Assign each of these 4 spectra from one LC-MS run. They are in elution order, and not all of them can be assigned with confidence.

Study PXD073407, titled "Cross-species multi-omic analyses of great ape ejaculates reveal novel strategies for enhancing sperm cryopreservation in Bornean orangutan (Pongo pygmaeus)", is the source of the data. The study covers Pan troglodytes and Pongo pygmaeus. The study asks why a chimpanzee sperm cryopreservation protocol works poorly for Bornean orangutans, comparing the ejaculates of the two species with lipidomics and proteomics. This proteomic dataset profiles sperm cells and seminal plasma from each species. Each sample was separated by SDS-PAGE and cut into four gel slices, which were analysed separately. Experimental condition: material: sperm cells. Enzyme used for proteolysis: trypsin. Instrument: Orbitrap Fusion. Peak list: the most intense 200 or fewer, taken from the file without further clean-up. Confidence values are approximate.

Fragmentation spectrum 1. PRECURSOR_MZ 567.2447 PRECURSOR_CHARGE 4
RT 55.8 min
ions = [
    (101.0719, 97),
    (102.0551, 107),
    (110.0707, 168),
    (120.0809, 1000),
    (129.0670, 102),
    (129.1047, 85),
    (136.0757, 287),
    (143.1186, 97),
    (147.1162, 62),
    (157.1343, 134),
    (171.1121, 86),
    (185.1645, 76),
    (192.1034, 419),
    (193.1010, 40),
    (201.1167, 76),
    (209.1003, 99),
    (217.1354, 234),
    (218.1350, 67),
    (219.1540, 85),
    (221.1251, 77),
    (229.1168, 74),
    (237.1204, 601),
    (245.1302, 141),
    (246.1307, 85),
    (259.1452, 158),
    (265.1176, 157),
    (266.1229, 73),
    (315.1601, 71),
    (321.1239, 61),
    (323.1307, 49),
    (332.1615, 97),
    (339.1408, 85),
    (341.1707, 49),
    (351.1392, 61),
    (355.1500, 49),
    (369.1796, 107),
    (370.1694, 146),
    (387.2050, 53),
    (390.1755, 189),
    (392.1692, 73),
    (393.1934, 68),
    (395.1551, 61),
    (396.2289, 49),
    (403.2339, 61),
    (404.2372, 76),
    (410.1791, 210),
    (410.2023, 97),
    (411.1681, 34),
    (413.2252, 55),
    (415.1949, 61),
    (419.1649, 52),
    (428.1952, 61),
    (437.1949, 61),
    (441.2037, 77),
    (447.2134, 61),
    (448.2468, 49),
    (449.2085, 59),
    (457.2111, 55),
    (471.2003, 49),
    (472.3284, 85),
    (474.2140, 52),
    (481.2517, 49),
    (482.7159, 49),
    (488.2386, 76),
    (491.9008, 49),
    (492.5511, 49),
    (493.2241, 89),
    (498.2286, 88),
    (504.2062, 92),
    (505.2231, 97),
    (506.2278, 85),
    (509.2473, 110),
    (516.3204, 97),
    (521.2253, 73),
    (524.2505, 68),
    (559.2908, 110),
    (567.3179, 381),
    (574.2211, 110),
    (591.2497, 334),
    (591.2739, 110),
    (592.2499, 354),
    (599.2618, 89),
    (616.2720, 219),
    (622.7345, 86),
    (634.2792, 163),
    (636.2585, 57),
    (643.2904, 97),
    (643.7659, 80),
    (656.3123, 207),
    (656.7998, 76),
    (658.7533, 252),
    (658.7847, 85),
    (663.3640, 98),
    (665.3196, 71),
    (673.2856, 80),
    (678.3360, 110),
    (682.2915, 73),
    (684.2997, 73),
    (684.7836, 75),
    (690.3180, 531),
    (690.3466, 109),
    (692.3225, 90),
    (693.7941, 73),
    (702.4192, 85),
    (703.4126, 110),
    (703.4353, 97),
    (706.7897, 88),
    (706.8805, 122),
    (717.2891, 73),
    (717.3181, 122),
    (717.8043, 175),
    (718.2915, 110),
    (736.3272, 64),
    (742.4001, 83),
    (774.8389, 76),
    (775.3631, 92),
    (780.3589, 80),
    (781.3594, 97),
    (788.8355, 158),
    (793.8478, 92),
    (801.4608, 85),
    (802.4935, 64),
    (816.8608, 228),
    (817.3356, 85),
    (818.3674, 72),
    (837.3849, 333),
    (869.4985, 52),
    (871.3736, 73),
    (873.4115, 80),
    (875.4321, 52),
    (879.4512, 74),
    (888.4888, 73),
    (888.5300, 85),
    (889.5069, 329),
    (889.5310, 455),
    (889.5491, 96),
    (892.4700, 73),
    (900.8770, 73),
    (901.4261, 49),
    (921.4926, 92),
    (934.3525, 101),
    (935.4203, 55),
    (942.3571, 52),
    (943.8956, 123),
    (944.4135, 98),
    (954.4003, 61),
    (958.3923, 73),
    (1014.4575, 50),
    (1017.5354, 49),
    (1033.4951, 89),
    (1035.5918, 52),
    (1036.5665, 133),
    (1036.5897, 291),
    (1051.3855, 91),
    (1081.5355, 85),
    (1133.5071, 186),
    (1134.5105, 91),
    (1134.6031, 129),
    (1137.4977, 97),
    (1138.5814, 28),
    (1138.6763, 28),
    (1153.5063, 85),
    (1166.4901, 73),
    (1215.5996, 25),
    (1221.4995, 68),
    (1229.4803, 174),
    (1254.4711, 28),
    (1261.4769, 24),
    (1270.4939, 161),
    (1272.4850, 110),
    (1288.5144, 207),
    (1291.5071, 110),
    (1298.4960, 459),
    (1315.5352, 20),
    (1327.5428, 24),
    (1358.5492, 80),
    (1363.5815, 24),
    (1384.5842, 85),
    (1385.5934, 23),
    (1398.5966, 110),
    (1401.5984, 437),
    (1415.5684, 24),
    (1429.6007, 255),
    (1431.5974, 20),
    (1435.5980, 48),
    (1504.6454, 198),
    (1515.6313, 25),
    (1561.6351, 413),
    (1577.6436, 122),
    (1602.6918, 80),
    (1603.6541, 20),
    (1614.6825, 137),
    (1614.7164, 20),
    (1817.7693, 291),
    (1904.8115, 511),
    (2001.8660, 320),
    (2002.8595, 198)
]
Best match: YTPSGQAGAAASESLFVSNHAY plus a calcium ion in place of two protons (+37.947 Da), site not determined, good, 90%
Matched peaks:
- imm(F), 120.0809
- a2, 237.1204
- y6, 690.3180
- y19, 1904.8115
- b14-H2O, 1298.4960
- a15, 1401.5984
- y15, 1561.6351
- y5, 591.2497
- y7, 837.3849
- y20, 2001.8660
- y18, 1817.7693
- imm(Y), 136.0757
- b15, 1429.6007
- y16++, 816.8608
- b6-H2O, 616.2720
- int. SNHA, 410.1791
- y20 isotope, 2002.8595
- y14, 1504.6454
- y3, 390.1755
- b13, 1229.4803
- imm(H), 110.0707
- b6, 634.2792
- b2, 265.1176
- int. PSGQ, 370.1694
- y16-H2O, 1614.6825
- y19-H2O++, 943.8956
- y13++, 717.3181
- y11, 1291.5071
- y5-NH3, 574.2211
- int. AG, 129.0670
- y19-NH3++, 944.4135
- imm(Q), 101.0719
- int. PSGQAG, 498.2286
- int. SNH, 339.1408
- y6-NH3, 673.2856
- y18-NH3++, 900.8770
- b4, 449.2085
- y13-H2O, 1415.5684

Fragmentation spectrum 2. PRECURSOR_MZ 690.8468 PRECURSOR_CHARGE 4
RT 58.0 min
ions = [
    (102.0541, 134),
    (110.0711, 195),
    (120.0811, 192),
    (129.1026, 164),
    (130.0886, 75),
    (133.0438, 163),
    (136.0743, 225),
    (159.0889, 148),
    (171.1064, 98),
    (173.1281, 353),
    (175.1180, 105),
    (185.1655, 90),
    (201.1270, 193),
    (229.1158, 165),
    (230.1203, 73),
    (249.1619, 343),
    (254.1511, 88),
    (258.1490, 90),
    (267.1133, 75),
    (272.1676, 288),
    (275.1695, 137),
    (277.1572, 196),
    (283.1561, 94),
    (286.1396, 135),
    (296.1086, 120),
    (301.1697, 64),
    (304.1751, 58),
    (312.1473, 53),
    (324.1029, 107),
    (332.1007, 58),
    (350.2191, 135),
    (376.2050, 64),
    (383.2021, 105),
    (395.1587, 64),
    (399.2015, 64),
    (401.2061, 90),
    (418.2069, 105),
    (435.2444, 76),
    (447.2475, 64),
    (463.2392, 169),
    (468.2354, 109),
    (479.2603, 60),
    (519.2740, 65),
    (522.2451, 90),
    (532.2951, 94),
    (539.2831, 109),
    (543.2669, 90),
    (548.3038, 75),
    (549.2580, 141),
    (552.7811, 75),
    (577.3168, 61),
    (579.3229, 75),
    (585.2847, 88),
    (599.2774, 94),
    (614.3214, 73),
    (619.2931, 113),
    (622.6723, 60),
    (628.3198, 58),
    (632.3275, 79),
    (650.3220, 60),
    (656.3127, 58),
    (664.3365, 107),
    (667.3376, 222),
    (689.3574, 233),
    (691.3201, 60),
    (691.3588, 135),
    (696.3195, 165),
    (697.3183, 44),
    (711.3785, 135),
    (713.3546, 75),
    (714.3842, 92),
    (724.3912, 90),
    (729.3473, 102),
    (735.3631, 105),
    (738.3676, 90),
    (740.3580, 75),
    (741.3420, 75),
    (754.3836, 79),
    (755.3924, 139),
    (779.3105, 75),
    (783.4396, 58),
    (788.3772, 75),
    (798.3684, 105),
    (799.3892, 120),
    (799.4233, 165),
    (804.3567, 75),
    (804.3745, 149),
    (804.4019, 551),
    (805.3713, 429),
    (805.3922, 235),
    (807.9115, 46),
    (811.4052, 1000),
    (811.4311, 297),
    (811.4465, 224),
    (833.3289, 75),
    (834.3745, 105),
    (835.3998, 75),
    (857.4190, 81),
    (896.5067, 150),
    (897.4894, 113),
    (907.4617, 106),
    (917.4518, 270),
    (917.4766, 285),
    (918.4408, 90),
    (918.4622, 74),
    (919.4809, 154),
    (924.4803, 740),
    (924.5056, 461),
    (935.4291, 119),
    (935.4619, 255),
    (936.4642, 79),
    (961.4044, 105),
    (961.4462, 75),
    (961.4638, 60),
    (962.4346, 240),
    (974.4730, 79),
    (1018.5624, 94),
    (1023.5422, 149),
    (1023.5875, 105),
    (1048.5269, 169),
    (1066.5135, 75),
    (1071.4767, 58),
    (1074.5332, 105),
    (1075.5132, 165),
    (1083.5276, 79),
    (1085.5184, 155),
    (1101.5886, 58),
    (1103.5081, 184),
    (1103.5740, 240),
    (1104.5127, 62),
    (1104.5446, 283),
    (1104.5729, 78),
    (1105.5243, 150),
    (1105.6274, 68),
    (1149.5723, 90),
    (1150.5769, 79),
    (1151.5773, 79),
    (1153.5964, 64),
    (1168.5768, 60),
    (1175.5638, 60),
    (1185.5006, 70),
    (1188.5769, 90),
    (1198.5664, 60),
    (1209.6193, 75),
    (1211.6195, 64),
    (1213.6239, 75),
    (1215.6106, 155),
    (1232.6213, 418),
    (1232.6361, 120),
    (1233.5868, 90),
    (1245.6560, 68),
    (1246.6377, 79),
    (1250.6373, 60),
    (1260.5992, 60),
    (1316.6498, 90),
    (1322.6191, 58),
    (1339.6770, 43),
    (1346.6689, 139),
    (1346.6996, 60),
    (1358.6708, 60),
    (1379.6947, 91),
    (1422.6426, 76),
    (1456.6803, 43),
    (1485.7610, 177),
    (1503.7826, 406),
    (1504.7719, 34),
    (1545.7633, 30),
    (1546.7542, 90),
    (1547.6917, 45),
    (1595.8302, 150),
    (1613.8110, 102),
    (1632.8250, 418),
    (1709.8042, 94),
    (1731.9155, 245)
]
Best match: VIHEQFGIVEGLM[Carbamidomethyl]TTIHSYTATQK, speculative, 35%
Matched peaks:
- b7, 811.4052
- y21+++, 804.4019
- b8, 924.5056
- y11-H2O, 1232.6213
- y8-H2O, 917.4518
- y8, 935.4619
- imm(Y), 136.0743
- imm(H), 110.0711
- imm(F), 120.0811
- y9, 1048.5269
- y1-H2O, 129.1026
- b9, 1023.5422
- y2, 275.1695
- int. VEG, 286.1396
- b3, 350.2191
- y6, 711.3785
- imm(E), 102.0541
- y8++, 468.2354
- b8-NH3, 907.4617
- a2, 185.1655
- y2-NH3, 258.1490
- b19+++, 738.3676
- y8-NH3, 918.4408
- y10, 1149.5723
- y11-NH3, 1233.5868
- b6, 754.3836
- y8 isotope, 936.4642
- y10 isotope, 1150.5769
- y10 2nd isotope, 1151.5773
- y5, 548.3038
- b11, 1209.6193
- y8-H2O isotope, 918.4622
- y4, 447.2475
- b4, 479.2603
- y11, 1250.6373

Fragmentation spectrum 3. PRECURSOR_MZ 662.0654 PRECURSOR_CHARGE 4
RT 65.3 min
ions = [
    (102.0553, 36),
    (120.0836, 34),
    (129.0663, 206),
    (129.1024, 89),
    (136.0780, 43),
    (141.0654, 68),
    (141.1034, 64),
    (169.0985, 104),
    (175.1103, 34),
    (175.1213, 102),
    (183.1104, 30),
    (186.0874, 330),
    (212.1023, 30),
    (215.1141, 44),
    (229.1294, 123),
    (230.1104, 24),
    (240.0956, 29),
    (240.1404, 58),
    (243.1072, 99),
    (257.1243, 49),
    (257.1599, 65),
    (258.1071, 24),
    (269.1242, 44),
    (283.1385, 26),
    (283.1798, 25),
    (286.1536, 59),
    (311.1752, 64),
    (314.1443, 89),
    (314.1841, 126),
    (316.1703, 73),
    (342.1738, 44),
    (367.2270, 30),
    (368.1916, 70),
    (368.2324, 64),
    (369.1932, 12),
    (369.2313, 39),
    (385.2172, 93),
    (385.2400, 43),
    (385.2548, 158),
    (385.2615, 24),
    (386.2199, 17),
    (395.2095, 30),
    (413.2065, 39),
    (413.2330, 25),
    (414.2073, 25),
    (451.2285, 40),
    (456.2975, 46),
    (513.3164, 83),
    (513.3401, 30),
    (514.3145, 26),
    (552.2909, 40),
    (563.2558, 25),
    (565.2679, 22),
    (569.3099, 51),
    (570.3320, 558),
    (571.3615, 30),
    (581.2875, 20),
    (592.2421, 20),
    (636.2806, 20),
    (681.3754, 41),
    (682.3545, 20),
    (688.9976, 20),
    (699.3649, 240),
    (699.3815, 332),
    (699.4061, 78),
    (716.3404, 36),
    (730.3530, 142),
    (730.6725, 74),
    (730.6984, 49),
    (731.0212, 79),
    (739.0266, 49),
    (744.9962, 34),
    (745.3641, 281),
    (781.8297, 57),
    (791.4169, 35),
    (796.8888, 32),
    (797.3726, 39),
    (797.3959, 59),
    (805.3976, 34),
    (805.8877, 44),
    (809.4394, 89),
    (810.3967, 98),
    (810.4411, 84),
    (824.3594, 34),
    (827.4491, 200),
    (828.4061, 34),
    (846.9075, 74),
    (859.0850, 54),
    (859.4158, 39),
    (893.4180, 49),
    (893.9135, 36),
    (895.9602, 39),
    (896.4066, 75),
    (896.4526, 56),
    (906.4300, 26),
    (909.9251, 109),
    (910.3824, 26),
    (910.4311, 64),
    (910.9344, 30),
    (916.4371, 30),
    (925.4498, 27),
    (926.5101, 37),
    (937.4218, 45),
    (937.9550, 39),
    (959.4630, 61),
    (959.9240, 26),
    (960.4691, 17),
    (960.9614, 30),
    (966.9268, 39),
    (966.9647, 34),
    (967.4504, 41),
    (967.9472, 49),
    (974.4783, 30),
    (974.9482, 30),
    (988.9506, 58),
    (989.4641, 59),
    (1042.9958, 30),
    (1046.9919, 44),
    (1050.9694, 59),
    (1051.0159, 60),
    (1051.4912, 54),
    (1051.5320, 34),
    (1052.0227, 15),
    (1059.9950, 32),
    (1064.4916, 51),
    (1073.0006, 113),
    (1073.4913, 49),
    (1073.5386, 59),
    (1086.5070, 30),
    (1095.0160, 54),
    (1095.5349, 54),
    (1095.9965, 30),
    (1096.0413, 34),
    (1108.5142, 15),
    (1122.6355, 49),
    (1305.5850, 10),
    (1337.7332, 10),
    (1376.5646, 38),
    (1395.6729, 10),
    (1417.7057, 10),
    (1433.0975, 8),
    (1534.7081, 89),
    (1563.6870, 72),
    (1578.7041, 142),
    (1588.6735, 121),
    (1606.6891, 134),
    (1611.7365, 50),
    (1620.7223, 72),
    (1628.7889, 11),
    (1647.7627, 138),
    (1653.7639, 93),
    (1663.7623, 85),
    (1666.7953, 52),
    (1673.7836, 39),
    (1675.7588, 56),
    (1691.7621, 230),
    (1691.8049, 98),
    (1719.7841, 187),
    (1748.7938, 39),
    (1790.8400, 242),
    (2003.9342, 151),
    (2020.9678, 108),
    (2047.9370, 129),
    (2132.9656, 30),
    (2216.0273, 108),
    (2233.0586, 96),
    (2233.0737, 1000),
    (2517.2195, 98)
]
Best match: none found

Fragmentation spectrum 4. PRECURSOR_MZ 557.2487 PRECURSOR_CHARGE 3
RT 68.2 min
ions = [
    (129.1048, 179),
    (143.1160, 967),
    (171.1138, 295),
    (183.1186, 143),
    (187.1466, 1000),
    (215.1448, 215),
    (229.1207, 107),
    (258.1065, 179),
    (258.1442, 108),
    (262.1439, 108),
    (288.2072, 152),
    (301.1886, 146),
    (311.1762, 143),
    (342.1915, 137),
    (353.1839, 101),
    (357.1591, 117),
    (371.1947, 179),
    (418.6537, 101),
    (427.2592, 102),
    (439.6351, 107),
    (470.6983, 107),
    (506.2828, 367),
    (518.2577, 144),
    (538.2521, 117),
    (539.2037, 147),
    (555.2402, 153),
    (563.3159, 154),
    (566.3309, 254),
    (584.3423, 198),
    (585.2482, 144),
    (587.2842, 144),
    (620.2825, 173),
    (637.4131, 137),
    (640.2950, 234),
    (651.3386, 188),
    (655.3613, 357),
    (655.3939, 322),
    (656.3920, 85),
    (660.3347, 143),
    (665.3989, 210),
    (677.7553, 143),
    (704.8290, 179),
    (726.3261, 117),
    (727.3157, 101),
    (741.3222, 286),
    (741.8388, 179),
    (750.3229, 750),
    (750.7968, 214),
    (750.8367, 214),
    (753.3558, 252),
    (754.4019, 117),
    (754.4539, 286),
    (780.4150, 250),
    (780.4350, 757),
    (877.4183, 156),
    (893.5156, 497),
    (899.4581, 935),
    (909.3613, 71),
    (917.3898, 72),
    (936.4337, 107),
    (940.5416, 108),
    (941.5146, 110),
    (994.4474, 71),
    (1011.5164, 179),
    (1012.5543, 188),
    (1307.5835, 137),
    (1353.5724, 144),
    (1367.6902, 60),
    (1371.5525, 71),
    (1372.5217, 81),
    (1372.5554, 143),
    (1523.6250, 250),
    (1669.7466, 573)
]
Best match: not identified